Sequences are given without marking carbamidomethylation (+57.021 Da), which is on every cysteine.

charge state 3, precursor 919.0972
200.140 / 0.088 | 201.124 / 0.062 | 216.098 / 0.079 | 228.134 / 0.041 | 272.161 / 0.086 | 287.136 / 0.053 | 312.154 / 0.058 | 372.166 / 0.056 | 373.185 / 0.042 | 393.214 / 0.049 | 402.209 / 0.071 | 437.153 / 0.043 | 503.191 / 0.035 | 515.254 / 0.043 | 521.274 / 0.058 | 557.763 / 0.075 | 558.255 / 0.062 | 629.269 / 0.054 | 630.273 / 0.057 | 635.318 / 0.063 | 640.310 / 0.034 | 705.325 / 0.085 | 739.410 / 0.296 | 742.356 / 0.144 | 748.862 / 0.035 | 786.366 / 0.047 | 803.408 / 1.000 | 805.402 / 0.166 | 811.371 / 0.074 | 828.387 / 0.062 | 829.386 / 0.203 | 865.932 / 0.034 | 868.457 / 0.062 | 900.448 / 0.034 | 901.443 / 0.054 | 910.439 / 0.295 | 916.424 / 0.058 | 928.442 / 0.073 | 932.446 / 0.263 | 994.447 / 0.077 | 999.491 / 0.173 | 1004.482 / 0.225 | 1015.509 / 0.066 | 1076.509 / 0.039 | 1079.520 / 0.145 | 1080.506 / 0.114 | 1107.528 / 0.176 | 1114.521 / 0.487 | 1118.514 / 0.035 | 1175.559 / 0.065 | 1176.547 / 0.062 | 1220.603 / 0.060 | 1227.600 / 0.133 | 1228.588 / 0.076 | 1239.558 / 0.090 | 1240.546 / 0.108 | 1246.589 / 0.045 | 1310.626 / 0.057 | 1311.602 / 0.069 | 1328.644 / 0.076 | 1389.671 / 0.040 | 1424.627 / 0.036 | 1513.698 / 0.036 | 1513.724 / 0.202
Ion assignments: 803.408 (y7), 402.209 (y7++), 932.446 (y8 +E), 1079.520 (y9 +F), 1239.558 (y10 +C), 372.166 (b3 +AYH), 629.269 (b5 +EQ), 742.356 (b6 +L), 829.386 (b7 +S), 928.442 (b8 +V), 811.371 (b7-H2O), 910.439 (b8-H2O), 437.153 (int. CFE)
Candidates:
1. AYHEQLSVSEITSACFEPSNQMVK [90%]
Elemental formula: C118H183N31O41S2 | Theoretical neutral mass: 2754.2629 Da | Mass error: +2.5 ppm | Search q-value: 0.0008 | Protein match: Tubulin alpha chain (tuba5, Q6NWI0) | Observed mass: 2754.270 Da | Order not fixed by the main ion series: A1-H3, E4-Q5, S9-A14, P18-K24

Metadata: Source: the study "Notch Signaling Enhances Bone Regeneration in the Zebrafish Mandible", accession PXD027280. The sample originates from Danio rerio. Sample conditions: material: regenerating mandible tissue. Digestion was done with trypsin. Mass spectrometer used: Q Exactive HF. Where isotope peaks gave a fragment's charge, it was converted to its singly charged m/z.